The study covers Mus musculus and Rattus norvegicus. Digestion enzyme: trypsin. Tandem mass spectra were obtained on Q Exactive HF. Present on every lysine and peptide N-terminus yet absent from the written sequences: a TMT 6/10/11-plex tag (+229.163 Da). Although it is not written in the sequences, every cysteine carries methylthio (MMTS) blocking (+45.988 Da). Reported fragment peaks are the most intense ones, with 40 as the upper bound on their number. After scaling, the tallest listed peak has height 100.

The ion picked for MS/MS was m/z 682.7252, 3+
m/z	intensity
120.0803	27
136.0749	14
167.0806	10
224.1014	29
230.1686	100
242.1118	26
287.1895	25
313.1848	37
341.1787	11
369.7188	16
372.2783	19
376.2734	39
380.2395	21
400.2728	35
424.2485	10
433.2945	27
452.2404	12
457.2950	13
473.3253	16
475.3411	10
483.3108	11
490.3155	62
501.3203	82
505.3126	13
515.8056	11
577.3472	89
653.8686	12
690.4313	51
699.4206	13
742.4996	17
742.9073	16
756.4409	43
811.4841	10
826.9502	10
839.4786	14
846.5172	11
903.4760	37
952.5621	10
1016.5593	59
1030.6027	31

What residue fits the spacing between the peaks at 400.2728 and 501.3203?
The gap is 101.0475, which matches threonine (T), residue mass 101.0477.

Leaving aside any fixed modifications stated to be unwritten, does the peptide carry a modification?
Yes, this peptide has oxidation on M7.

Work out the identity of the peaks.
mz,ion
376.2734,y(1)
433.2945,y(2)
490.3155,y(3)
577.3472,y(4)
690.4313,y(5)
846.5172,y(7)
1030.6027,y(9)
515.8056,y(9) 2+
287.1895,b(1)
400.2728,b(2)
501.3203,b(3)
699.4206,b(5)
756.4409,b(6)
903.4760,b(7)
1016.5593,b(8)
483.3108,b(3)-H2O
839.4786,b(7)-CH4SO
952.5621,b(8)-CH4SO
372.2783,a(2)
473.3253,a(3)
224.1014,int(PSG-H2O)
242.1118,int(PSG)
341.1787,int(PSGV)
230.1686,tag ion

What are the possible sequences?
GLTPTGM(ox)LPSGVLSGGK
Estimated probability: 99%
Not ruled out: none found

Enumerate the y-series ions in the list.
y1, y2, y3, y4, y5, y7 and y9.

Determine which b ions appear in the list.
b1, b2, b3, b5, b6, b7 and b8.

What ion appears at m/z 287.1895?
The identity of the m/z 287.1895 peak is b(1): the first residue (G), charge 1+.

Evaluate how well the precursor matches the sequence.
Error -2.9 ppm vs. calculated m/z 682.7272.